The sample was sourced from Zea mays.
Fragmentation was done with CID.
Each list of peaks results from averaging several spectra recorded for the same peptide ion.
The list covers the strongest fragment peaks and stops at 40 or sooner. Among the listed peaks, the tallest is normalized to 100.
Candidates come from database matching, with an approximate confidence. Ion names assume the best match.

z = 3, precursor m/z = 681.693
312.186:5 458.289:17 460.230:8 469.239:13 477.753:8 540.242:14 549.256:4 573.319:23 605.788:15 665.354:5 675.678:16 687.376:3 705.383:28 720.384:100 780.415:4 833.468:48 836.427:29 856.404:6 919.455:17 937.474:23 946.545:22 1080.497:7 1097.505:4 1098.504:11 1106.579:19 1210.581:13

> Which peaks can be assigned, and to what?
- y4, 458.289
- y5 +D, 573.319
- y6 +F, 720.384
- y7 +L, 833.468
- y8 +L, 946.545
- y9 +C(cam), 1106.579
- b6, 705.383
- b7 +M, 836.427
- b8 +T, 937.474
- b8^2, 469.239
- b9 +C(cam), 1097.505
- b9^2, 549.256
- b10 +L, 1210.581
- b10^2, 605.788
- b6-18, 687.376
- b8-18, 919.455
- b8-18^2, 460.230
- b9-18^2, 540.242
- p-18^3, 675.678
- internal PIT, 312.186

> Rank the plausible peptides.
KYQATLMTC(cam)LLFDPITK (prob. 0.99)

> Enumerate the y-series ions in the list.
y4, y5, y6, y7, y8 and y9.

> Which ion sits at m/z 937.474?
At m/z 937.474: b8, corresponding to the first 8 residues (KYQATLMT), charge 1+.

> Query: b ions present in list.
b6, b7, b8, b9 and b10.

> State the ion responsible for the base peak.
mz=720.384; ion=y6; description=the last 6 residues (FDPITK), charge 1+